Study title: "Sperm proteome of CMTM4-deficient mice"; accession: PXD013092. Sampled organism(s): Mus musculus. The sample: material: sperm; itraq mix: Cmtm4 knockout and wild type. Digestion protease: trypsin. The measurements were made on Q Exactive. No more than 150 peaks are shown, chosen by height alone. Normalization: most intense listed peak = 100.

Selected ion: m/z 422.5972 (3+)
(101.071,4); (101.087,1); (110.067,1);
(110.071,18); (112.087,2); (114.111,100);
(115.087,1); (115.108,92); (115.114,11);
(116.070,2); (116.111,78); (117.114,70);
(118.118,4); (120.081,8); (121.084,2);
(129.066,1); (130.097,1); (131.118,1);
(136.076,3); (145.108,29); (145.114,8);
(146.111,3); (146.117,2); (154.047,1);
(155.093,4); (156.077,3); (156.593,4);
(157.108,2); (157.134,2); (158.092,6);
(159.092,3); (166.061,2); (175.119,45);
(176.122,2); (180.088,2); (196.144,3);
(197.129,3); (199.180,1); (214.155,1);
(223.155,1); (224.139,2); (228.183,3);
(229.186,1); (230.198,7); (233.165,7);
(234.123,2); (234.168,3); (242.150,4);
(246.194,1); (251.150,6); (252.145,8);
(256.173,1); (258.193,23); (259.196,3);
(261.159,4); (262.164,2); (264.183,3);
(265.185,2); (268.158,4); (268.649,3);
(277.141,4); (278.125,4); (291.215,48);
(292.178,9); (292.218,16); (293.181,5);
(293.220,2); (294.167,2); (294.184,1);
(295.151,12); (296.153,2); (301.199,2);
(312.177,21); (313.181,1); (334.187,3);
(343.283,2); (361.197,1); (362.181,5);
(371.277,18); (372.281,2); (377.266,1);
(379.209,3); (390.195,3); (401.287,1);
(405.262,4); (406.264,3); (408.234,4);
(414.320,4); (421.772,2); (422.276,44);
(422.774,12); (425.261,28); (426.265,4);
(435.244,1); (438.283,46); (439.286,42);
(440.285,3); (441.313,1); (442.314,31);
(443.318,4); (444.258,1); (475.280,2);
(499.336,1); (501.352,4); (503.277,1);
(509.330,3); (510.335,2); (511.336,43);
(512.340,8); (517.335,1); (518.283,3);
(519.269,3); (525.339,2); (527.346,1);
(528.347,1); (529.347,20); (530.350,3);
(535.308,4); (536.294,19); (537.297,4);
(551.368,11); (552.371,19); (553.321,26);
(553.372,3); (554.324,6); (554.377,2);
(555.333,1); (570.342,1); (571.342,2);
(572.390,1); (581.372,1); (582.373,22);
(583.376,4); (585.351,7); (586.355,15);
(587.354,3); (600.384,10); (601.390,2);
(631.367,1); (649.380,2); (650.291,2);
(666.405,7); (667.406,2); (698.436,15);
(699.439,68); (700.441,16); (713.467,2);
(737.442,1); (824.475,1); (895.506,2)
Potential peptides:
#1 [+144.1021]-LLASALQIHR	99%
PTMs: an iTRAQ 4-plex tag on the N-terminus | Formula: C54[13C]3H100N17[15N]O14 | Precursor error: -3.1 ppm | Matched intensity: 61% | Protein: Ectonucleoside triphosphate diphosphohydrolase 2 (Entpd2, O55026) | Position in protein: 252-261
Assigned peaks:
175.12	y1+ +R
312.18	y2+ +H
156.59	y2++
425.26	y3+ +I
553.32	y4+ +Q
666.41	y5+ +L
737.44	y6+ +A
824.48	y7+ +S
895.51	y8+ +A
258.19	b1+ +[+144.1021]-L
371.28	b2+ +L
442.31	b3+ +A
529.35	b4+ +S
600.38	b5+ +A
713.47	b6+ +L
157.11	y1-H2O+
158.09	y1-NH3+
294.17	y2-H2O+
295.15	y2-NH3+
408.23	y3-NH3+
535.31	y4-H2O+
536.29	y4-NH3+
268.65	y4-NH3++
649.38	y5-NH3+
511.34	b4-H2O+
582.37	b5-H2O+
230.20	a1+
343.28	a2+
414.32	a3+
501.35	a4+
572.39	a5+
214.16	internal-LQ-CO
223.16	internal-IH-CO
242.15	internal-LQ
251.15	internal-IH
379.21	internal-QIH
101.07	immonium Q
110.07	immonium H
112.09	immonium R-NH3
145.11	cleaved tag
114.11	reporter
115.11	reporter
115.11	reporter
116.11	reporter
117.11	reporter
118.12	reporter M+1
146.11	cleaved tag M+1
176.12	y1+ M+1
259.20	b1+ M+1
296.15	y2-NH3+ M+1
313.18	y2+ M+1
372.28	b2+ M+1
426.27	y3+ M+1
443.32	b3+ M+1
512.34	b4-H2O+ M+1
530.35	b4+ M+1
537.30	y4-NH3+ M+1
554.32	y4+ M+1
583.38	b5-H2O+ M+1
601.39	b5+ M+1
667.41	y5+ M+1